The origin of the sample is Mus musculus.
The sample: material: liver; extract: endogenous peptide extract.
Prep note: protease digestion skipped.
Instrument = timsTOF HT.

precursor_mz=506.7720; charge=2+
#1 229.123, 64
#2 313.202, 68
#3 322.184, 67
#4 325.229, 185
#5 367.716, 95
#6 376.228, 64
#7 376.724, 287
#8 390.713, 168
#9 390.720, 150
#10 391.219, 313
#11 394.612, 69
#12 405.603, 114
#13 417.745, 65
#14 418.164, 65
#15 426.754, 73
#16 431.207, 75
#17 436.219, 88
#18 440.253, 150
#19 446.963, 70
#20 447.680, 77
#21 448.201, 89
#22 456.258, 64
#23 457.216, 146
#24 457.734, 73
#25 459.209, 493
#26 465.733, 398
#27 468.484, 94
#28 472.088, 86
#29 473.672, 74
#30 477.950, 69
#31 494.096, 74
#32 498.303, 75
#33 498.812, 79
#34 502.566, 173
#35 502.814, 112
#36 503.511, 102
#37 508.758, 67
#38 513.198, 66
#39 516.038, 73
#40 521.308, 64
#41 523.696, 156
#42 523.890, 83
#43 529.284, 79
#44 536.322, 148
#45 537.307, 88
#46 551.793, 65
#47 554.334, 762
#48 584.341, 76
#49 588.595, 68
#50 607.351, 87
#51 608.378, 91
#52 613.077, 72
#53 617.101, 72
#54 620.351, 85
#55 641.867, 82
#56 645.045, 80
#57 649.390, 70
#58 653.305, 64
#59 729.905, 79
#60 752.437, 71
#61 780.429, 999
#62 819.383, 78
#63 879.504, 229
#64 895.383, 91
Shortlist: {"PKVTQPEVD": "99%"}
PTMs: none | Molecular formula: C44H73N11O16 | Monoisotopic mass: 1011.5237 Da | Mass error: +5.7 ppm | Share of listed intensity explained: 39% | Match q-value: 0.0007 | From protein: Carboxylesterase 3A (Ces3a, Q63880) | Residues: 32-40 | Protein's organism: Mus musculus | Measured neutral mass: 1011.529 Da | Residues whose order the peaks leave open: P1-V3, T4-Q5, P6-E7
Interpreted peaks: b3+ at 325.229; b7++ at 390.713; b8++ at 440.253; y4+ at 459.209; b5-H2O+ at 536.322; b5-NH3+ at 537.307; b5+ at 554.334; a7+ at 752.437; b7+ at 780.429; b8+ at 879.504